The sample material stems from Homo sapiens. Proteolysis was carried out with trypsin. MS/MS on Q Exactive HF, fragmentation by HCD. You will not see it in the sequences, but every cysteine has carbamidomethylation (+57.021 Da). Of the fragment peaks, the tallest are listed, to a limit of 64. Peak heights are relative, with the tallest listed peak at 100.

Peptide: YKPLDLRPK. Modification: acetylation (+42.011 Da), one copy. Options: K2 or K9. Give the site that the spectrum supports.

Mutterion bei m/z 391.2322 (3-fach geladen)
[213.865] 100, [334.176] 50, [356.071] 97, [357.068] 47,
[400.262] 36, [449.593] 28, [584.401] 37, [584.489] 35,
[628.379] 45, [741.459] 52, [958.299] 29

Assigned site K2: YK[Acetyl]PLDLRPK. A modification at K2 accounts for b2 at 334.176, y5 at 628.379 and y6 at 741.459, whereas one at K9 does not.

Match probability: 0.98
Peak labels: 334.176 b2; 400.262 y3; 628.379 y5; 741.459 y6